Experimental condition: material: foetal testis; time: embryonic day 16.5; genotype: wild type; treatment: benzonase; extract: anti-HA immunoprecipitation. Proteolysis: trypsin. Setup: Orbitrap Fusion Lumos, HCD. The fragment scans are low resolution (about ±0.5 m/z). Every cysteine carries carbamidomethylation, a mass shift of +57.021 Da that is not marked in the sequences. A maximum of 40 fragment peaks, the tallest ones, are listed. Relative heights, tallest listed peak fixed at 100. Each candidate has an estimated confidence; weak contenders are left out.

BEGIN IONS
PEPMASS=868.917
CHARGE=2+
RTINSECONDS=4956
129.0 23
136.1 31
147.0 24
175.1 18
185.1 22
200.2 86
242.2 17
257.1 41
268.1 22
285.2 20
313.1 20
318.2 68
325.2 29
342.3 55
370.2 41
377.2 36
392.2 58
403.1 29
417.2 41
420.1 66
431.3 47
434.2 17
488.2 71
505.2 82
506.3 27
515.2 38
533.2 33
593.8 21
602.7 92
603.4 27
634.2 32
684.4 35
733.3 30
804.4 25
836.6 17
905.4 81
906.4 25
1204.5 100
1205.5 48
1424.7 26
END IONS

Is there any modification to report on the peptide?
No, there is none to report.

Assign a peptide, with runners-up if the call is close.
GAALGYPSDTAVQEMAR (99%)

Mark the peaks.
1204.5 = y11, 602.7 = y11^2+, 200.2 = b3, 505.2 = a6, 905.4 = y8, 488.2 = y4-H2O, 1205.5 = y11 isotope, 370.2 = b5, 515.2 = b6-H2O, 377.2 = y3, 684.4 = y12^2+, 533.2 = b6, 634.2 = y5, 136.1 = imm(Y), 733.3 = y6, 1424.7 = y13, 804.4 = y7, 906.4 = y8 isotope, 129.0 = b2, 593.8 = y11-H2O^2+, 313.1 = b4, 285.2 = a4, 175.1 = y1

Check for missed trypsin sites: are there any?
No, none.